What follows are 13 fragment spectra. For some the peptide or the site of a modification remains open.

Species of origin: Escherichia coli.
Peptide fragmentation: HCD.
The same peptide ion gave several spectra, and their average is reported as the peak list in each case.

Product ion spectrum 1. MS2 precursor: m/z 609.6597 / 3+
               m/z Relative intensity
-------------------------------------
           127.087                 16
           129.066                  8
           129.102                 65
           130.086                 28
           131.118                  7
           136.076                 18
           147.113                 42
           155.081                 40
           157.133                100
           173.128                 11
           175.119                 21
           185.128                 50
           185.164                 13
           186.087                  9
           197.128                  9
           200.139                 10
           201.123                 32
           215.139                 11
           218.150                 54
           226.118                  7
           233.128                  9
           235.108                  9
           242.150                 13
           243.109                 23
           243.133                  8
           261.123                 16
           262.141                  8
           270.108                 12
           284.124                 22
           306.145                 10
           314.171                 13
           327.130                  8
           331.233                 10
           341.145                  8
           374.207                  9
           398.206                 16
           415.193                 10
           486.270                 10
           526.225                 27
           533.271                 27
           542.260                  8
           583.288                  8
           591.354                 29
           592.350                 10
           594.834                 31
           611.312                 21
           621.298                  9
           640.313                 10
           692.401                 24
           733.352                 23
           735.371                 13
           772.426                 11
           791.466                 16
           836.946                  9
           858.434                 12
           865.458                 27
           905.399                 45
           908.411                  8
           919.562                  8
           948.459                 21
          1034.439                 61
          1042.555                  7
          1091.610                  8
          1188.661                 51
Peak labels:
y1 147.113
y2 218.150
y3 331.233
y5 591.354
y6 692.401
y7 791.466
y8 919.562
y10 1091.610
y11 1188.661
y11(2+) 594.834
y15(2+) 772.426
y16(2+) 836.946
y17(2+) 865.458
b2 155.081
b3 284.124
b4 341.145
b6 526.225
b10 908.411
y1-18 129.102
y1-17 130.086
y2-18 200.139
y2-17 201.123
b7-18 621.298
a2 127.087
internal IA-28 157.133
internal IA 185.128
internal GQ 186.087
internal PY-28 233.128
internal QL 242.150
internal GGQ 243.109
internal PY 261.123
internal PGD 270.108
internal PYI 374.207
internal PGDK 398.206
Imm-Y 136.076
y5 13C 592.350
Assignment: PGEGGQLPGDKVTPYIAK, probability 99%
Formula: C82H131N21O26
Calculated monoisotopic mass: 1825.9574 Da
Backbone bonds with an ion: 14 of 17
From protein: Glutamate synthase [NADPH] large chain (gltB, P09831)

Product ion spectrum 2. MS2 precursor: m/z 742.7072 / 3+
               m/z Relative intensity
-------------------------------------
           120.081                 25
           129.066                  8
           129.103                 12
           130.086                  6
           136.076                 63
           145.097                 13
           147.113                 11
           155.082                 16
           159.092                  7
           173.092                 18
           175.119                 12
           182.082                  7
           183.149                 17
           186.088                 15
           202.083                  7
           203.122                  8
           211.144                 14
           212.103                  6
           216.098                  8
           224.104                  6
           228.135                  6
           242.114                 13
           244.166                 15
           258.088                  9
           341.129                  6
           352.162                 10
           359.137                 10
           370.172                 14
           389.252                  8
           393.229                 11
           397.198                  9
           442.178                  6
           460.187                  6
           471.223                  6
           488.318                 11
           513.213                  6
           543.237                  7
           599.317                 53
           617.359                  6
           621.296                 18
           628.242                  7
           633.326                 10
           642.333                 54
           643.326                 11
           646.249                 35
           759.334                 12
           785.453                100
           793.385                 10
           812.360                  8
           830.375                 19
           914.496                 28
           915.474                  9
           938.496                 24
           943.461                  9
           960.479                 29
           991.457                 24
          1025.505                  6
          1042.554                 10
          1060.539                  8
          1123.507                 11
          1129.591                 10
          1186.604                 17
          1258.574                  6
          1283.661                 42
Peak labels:
y1 175.119
y3 389.252
y4 488.318
y5 617.359
y7 785.453
y7(2+) 393.229
y8 914.496
y9 1042.554
y10 1129.591
y11 1186.604
y12 1283.661
y12(2+) 642.333
b2 258.088
b3 359.137
b4 460.187
b6 646.249
b7 759.334
b8 830.375
b9 943.461
y12-18(2+) 633.326
b3-18 341.129
b4-18 442.178
b5-18 513.213
b6-18 628.242
b8-18 812.360
a9 915.474
internal TA-28 145.097
internal PG 155.082
internal TA 173.092
internal LP-28 183.149
internal LP 211.144
internal SQ 216.098
internal PGS-18 224.104
internal PGS 242.114
internal PGSQ 370.172
Assignment: PC[Carbamidomethyl]TTADLALPGSQEPAEVTLR, probability 99%
Formula: C94H156N26O34S
Calculated monoisotopic mass: 2225.0998 Da
Backbone bonds with an ion: 16 of 20
From protein: Anaerobic glycerol-3-phosphate dehydrogenase subunit A (glpA, P0A9C0)

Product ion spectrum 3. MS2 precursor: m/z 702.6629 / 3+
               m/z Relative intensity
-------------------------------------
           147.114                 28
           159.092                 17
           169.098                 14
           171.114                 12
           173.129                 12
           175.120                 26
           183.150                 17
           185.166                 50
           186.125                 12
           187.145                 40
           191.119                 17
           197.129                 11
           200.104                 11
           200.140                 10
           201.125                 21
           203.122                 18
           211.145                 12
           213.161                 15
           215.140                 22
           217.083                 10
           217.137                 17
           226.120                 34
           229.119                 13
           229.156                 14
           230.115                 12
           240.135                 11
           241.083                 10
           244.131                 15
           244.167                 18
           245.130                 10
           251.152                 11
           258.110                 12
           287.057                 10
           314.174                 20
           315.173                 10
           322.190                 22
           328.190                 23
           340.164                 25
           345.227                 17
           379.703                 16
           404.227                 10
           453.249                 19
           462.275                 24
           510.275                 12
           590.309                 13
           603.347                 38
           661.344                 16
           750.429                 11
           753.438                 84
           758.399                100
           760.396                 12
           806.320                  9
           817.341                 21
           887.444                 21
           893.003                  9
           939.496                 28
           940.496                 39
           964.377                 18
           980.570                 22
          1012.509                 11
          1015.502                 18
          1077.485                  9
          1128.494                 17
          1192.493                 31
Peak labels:
y1 175.120
y3 404.227
y4 590.309
y5 661.344
y6 758.399
y6(2+) 379.703
y7 887.444
y8 1015.502
b7 806.320
a2 203.122
Imm-W 159.092
Assignment: MVNNMTDLTAQEPAWQTR, probability 90%
Formula: C88H140N26O30S2
Calculated monoisotopic mass: 2104.9670 Da
Backbone bonds with an ion: 8 of 17

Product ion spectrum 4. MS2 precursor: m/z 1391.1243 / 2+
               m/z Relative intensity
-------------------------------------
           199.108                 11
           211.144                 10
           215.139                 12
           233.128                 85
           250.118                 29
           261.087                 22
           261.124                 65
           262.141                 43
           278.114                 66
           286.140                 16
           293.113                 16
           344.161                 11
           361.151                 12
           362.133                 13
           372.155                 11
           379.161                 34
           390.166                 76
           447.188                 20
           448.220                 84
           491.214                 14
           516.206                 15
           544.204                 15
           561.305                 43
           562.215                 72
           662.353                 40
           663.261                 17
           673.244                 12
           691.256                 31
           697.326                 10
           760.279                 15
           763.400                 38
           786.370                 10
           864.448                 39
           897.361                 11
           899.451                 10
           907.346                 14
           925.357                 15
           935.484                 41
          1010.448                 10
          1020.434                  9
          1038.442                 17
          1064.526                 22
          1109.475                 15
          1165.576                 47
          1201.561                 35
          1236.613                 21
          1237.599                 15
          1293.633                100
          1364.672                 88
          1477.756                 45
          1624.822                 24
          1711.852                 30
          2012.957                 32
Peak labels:
y2 262.141
y3 448.220
y4 561.305
y5 662.353
y6 763.400
y7 864.448
y8 935.484
y9 1064.526
y10 1165.576
y11 1236.613
y12 1293.633
y13 1364.672
y14 1477.756
y15 1624.822
y16 1711.852
y19 2012.957
y22(2+) 1201.561
b2-18 261.087
b3-18 362.133
internal TP 199.108
internal TL 215.139
internal PY-28 233.128
internal PY 261.124
internal YE 293.113
internal PYE-18 372.155
internal PYE 390.166
internal PYEG 447.188
internal TPYE 491.214
internal PYEGD 562.215
internal PYEGDE 691.256
y11 13C 1237.599
Assignment: N[Deamidated]YTPYEGDESFLAGATEATTTLWDK, probability 99%
Formula: C124H177N27O46
Calculated monoisotopic mass: 2780.2341 Da
Backbone bonds with an ion: 17 of 24
From protein: Formate acetyltransferase 1 (pflB, P09373)

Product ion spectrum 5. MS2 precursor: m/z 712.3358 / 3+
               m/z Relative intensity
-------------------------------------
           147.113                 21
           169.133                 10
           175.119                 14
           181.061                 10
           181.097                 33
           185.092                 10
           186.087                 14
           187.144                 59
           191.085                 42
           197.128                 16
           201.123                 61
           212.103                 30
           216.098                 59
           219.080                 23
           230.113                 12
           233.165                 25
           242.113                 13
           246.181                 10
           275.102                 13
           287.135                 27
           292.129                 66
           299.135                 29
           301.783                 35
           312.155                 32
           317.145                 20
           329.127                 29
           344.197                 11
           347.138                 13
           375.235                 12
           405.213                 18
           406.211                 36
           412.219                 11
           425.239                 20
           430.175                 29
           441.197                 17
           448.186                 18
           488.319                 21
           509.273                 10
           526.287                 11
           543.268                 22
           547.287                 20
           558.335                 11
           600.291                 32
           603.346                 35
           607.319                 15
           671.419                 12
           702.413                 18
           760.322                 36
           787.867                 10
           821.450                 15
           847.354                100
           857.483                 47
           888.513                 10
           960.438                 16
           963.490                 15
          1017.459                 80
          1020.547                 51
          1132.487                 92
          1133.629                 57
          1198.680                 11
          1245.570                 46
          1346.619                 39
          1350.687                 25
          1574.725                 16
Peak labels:
y1 147.113
y2 246.181
y3 406.211
y4 543.268
y5 600.291
y6 760.322
y7 847.354
y8 960.438
y9 1017.459
y10 1132.487
y11 1245.570
y12 1346.619
y14 1574.725
y14(2+) 787.867
b2 219.080
b3 347.138
b4 448.186
b3-18 329.127
b4-18 430.175
a2 191.085
internal LS 201.123
internal QT-18 212.103
internal SQ 216.098
internal QT 230.113
internal SQT-18 299.135
internal SQT 317.145
Assignment: MSQTIDLTLDGLSC[Carbamidomethyl]GHC[Carbamidomethyl]VK, probability 99%
Formula: C87H147N25O31S3
Calculated monoisotopic mass: 2133.9857 Da
Backbone bonds with an ion: 16 of 18
From protein: Copper-exporting P-type ATPase (copA, Q59385)

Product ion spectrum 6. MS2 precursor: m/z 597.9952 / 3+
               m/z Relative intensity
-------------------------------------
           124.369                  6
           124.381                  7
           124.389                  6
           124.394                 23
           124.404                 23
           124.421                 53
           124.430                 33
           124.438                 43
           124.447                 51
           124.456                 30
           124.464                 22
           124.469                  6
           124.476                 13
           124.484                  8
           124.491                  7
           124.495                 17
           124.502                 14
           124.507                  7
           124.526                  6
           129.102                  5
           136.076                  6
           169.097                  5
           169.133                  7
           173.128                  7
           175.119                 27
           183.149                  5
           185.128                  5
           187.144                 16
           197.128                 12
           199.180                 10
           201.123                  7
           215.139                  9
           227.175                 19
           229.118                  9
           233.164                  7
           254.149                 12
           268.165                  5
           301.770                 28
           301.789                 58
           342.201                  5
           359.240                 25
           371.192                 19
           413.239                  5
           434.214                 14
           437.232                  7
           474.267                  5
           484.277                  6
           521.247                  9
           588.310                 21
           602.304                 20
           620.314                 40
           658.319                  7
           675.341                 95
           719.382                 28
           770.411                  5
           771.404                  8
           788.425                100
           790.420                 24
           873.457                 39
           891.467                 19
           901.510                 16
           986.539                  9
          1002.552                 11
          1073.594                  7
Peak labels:
y1 175.119
y3 359.240
y4 474.267
y5 588.310
y6 675.341
y7 788.425
y8 901.510
y9 1002.552
y10 1073.594
b2 169.097
b5 434.214
b6 521.247
b7 620.314
b8 719.382
b9 790.420
b10 891.467
y6-17 658.319
y7-18 770.411
y7-17 771.404
b7-18 602.304
b10-18 873.457
b10-18(2+) 437.232
b11-18 986.539
internal LS-28 173.128
internal AL 185.128
internal TI-28 187.144
internal TI-18 197.128
internal IL-28 199.180
internal LS 201.123
internal TI 215.139
internal IL 227.175
Assignment: PAHGASVVATILSNDALR, probability 99%
Formula: C77H130N24O25
Calculated monoisotopic mass: 1790.9639 Da
Backbone bonds with an ion: 13 of 17
From protein: Aspartate aminotransferase (aspC, P00509)

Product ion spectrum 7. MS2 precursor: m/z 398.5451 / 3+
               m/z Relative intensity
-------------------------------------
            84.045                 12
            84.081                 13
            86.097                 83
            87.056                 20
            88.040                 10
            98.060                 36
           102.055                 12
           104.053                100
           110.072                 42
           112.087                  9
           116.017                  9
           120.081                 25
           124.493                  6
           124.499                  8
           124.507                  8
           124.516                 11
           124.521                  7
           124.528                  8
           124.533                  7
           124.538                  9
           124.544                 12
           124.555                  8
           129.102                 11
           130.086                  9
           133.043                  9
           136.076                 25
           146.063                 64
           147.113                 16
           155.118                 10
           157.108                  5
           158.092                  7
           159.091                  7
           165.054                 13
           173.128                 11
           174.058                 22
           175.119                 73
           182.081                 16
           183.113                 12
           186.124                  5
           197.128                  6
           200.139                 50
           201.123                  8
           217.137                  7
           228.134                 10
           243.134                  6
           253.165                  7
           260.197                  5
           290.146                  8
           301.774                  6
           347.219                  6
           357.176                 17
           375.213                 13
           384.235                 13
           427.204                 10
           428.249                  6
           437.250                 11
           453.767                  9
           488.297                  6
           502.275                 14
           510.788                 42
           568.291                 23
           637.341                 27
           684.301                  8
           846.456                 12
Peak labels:
y1 175.119
y2 290.146
y3 427.204
y5 637.341
y7(2+) 453.767
y8(2+) 510.788
b1 174.058
y1-18 157.108
y1-17 158.092
y8-17(2+) 502.275
b6-18(2+) 375.213
a1 146.063
internal NI-28 200.139
internal NI 228.134
internal NIR 384.235
Imm-L/I 86.097
Imm-N 87.056
Imm-D 88.040
Imm-M 104.053
Imm-H 110.072
Imm-R-17 112.087
Assignment: [Acetyl]-MNIRPLHDR, probability 99%
Formula: C50H84N18O14S
Calculated monoisotopic mass: 1192.6135 Da
Backbone bonds with an ion: 6 of 8
From protein: Co-chaperonin GroES (groES, P0A6F9)

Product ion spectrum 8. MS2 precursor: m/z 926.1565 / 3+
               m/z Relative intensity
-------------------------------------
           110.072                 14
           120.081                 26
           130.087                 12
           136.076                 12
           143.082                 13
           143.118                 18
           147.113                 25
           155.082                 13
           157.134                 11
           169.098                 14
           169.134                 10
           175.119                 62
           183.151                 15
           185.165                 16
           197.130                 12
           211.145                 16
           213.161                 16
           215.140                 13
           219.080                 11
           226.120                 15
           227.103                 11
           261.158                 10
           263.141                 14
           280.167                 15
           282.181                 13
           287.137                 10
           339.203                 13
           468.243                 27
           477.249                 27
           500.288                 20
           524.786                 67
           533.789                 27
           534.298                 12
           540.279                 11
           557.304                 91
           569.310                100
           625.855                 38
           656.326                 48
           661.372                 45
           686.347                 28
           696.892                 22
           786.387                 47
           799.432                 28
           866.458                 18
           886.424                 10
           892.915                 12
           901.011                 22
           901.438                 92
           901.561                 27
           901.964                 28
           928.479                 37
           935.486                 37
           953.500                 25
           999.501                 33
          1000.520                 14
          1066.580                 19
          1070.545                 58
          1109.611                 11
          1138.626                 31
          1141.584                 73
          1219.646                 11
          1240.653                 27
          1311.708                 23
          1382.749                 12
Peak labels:
y1 175.119
y4 500.288
y5 557.304
y6 686.347
y7 799.432
y8 928.479
y9 999.501
y10 1070.545
y11 1141.584
y12 1240.653
y24(2+) 1219.646
b2 169.098
b3 282.181
b4 339.203
y2-17 287.137
y5-17 540.279
y9 13C 1000.520
Assignment: PALGC[Carbamidomethyl]TEPISLALAAAVAAAELEGPVER, probability 98%
Formula: C121H202N32O40S
Calculated monoisotopic mass: 2775.4477 Da
Backbone bonds with an ion: 13 of 27
From protein: UPF0597 protein YhaM (yhaM, P42626)

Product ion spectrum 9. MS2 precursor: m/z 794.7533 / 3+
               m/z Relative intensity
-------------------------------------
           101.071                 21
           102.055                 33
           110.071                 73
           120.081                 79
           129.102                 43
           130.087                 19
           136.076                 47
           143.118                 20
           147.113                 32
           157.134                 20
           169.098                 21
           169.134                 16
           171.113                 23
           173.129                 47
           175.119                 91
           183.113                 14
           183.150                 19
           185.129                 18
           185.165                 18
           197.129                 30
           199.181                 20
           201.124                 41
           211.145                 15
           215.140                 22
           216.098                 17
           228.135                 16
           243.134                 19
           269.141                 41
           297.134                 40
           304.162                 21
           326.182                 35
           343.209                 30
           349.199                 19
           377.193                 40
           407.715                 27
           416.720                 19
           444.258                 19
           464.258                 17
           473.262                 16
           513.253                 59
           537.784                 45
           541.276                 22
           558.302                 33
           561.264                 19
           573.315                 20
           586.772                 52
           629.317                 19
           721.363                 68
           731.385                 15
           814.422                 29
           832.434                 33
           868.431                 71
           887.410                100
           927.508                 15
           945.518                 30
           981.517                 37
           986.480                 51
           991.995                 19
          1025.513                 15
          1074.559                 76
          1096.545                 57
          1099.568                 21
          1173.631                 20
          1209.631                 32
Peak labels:
y1 175.119
y3 343.209
y4 444.258
y5 558.302
y6 721.363
y7 868.431
y8 981.517
y9 1096.545
y10 1209.631
b2 169.098
b4 377.193
b6 573.315
b8 731.385
b9 832.434
b9(2+) 416.720
b10 945.518
b10(2+) 473.262
b11 1074.559
b11(2+) 537.784
b12 1173.631
y3-17 326.182
y5-17 541.276
b9-18 814.422
b9-18(2+) 407.715
b10-18 927.508
b10-18(2+) 464.258
a4 349.199
internal PV-28 169.134
internal PV 197.129
internal TL 215.140
internal NT 216.098
internal LE 243.134
Imm-E 102.055
Imm-H 110.071
Imm-F 120.081
Imm-Y 136.076
Assignment: PAAHPVGTTLEVLDLFYNTPAR, probability 99%
Formula: C109H168N28O32
Calculated monoisotopic mass: 2381.2379 Da
Backbone bonds with an ion: 16 of 21
From protein: DNA mismatch repair protein MutL (mutL, P23367)

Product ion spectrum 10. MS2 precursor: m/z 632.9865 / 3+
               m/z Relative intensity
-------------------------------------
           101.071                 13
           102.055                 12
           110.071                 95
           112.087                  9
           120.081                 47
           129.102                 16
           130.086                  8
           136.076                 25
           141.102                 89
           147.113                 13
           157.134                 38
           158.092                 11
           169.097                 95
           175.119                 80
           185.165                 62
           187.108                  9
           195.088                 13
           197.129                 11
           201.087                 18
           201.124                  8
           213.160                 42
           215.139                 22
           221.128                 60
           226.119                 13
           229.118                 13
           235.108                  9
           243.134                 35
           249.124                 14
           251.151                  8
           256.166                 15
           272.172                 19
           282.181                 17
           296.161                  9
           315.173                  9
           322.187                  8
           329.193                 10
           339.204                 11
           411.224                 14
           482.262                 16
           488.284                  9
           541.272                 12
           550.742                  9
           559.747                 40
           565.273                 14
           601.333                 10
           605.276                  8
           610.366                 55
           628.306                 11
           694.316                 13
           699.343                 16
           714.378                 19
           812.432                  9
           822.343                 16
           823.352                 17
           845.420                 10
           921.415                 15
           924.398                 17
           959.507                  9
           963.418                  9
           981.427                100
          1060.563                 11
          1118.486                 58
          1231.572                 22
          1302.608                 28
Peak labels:
y1 175.119
y3(2+) 226.119
y4 565.273
y5 694.316
y6 823.352
y7 924.398
y8 981.427
y9 1118.486
y9(2+) 559.747
y10 1231.572
y11 1302.608
b2 169.097
b3 282.181
b4 411.224
b5 482.262
y1-17 158.092
y8-18 963.418
y9-18(2+) 550.742
y12-18(2+) 699.343
a2 141.102
internal HG 195.088
internal EA 201.087
internal LE-28 215.139
internal LE 243.134
internal LH 251.151
internal AIA 256.166
internal ALH 322.187
Imm-E 102.055
Imm-H 110.071
Imm-R-17 112.087
Imm-F 120.081
Assignment: PALEAIALHGTEENFER, probability 99%
Formula: C83H129N23O28
Calculated monoisotopic mass: 1895.9377 Da
Backbone bonds with an ion: 14 of 16
From protein: Uncharacterized protein YecA (yecA, P0AD05)

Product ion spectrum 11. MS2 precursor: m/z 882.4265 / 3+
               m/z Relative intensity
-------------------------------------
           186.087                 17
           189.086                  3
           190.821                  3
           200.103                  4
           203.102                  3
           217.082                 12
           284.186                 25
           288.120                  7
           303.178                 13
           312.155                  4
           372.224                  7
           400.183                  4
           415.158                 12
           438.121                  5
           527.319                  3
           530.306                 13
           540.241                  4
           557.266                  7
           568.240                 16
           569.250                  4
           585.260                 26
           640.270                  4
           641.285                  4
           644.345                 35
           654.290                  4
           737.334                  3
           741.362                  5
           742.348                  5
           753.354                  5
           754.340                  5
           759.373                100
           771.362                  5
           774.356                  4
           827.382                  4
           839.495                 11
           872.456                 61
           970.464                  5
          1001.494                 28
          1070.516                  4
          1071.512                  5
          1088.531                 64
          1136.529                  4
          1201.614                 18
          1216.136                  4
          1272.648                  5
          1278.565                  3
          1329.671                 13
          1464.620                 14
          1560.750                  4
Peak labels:
y2 303.178
y4 530.306
y5 644.345
y6 759.373
y7 872.456
y8 1001.494
y9 1088.531
y10 1201.614
y11 1272.648
y12 1329.671
b2 186.087
b4 415.158
b6 585.260
y6-17 742.348
y9-18 1070.516
y9-17 1071.512
b6-17 568.240
b7-18 654.290
a6 557.266
internal SE-28 189.086
internal TT 203.102
internal SE 217.082
internal TEG 288.120
internal NDGI 400.183
b6-17 13C 569.250
Assignment: NANDGISLAQ[Deamidated]TTEGALSEIN[Deamidated]NNLQR, probability 50% / NAN[Deamidated]DGISLAQTTEGALSEIN[Deamidated]NNLQR, probability 30% / N[Deamidated]ANDGISLAQTTEGALSEIN[Deamidated]NNLQR, probability 10%
Localization is not certain.

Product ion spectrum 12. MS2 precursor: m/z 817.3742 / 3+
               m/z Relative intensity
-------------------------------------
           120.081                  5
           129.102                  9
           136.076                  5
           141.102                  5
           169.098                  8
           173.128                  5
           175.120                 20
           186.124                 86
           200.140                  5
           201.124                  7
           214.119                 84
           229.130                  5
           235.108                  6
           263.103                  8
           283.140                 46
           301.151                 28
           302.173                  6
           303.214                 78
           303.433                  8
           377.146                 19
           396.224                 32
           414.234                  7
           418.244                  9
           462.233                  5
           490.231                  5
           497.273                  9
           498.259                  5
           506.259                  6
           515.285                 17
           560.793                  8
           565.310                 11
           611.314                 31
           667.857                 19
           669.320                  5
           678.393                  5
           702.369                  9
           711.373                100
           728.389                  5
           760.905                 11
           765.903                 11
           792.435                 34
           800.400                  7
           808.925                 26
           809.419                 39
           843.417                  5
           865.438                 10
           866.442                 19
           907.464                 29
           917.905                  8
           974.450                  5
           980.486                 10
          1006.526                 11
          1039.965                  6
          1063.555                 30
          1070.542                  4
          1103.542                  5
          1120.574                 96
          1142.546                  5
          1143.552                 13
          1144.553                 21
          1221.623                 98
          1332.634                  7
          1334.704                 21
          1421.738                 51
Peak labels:
y1 175.120
y15(2+) 917.905
y16(2+) 974.450
y17(2+) 1039.965
Imm-F 120.081
Imm-Y 136.076
Assignment: NEKMIGYSFDHEFNDTFTVR, probability 90%
Formula: C109H156N28O35S
Calculated monoisotopic mass: 2449.1009 Da
Backbone bonds with an ion: 4 of 19

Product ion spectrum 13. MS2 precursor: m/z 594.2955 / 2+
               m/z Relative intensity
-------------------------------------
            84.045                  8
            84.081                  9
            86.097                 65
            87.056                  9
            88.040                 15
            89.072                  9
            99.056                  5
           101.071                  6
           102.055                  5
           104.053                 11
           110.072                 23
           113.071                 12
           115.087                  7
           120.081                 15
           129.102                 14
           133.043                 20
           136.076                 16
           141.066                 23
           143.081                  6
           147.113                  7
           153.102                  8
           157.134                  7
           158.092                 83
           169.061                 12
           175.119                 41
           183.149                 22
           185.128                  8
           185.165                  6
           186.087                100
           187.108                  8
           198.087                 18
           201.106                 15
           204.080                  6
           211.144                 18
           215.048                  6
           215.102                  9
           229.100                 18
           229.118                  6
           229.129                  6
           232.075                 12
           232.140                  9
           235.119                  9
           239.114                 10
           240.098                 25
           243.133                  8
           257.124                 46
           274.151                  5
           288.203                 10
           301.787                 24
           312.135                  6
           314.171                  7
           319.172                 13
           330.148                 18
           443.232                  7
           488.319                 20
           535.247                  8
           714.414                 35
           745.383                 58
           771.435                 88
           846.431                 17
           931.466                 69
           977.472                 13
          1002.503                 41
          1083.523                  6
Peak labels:
y1 175.119
y2 288.203
y4 488.319
y6 714.414
y7 771.435
y8 931.466
y9 1002.503
b2 186.087
b3 257.124
b2-17 169.061
b3-18 239.114
b3-17 240.098
a1 87.056
a2 158.092
a3 229.129
internal AA-28 115.087
internal AA 143.081
internal AC[Carbamidomethyl]-28 204.080
internal AC[Carbamidomethyl] 232.075
Imm-E-18 84.045
Imm-L/I 86.097
Imm-E 102.055
Imm-C(cam) 133.043
Assignment: NAAC[Carbamidomethyl]GPESLIR, probability 99%
Formula: C48H82N16O17S
Calculated monoisotopic mass: 1186.5765 Da
Backbone bonds with an ion: 7 of 10
From protein: Inner membrane protein YagU (yagU, P0AAA1)